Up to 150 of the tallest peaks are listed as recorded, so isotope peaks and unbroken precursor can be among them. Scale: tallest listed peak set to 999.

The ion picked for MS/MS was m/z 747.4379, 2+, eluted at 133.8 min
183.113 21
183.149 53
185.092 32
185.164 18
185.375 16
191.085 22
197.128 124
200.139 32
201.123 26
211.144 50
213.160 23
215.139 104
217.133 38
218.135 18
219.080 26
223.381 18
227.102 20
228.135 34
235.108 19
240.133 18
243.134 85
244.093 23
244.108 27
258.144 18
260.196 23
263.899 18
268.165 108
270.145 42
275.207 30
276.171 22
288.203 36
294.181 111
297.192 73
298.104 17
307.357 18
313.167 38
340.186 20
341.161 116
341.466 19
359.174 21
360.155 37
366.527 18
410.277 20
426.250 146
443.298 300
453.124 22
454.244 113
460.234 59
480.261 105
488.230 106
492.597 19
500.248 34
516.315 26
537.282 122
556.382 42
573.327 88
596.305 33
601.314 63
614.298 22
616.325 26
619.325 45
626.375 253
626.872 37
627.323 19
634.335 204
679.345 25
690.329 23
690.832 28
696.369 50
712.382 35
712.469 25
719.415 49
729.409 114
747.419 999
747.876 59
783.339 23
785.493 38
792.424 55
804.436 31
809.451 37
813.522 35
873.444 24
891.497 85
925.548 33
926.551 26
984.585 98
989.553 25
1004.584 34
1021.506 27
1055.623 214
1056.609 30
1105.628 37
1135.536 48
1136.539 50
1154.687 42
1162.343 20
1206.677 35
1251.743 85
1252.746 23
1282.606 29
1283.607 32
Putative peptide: IEPVAGNTGVIPAKK
Chance of being right: 99%
PTMs: none
Matched intensity: 27%
Species: Chlorobaculum tepidum
Observed mass: 1492.861 Da
Specificity: one end was not made by the enzyme
Peak identities: 443.30 -> y4; 626.38 -> y13++; 1055.62 -> y11; 268.17 -> int(PVA); 215.14 -> a2; 984.59 -> y10; 243.13 -> b2; 1251.74 -> y13; 297.19 -> int(PAK); 556.38 -> y5; 1154.69 -> y12; 626.87 -> y13++ iso1; 813.52 -> y8; 228.14 -> int(VAG); 275.21 -> y2; 712.47 -> y7; 1252.75 -> y13 iso1; 340.19 -> b3; 410.28 -> int(IPAK); 240.13 -> int(TGV-H2O); 258.14 -> int(TGV)

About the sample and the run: Source species: Chlorobaculum tepidum TLS. The sample: material: whole cell lysate; time: 20 hours post incubation. The digesting enzyme was trypsin. The data were collected using HCD fragmentation.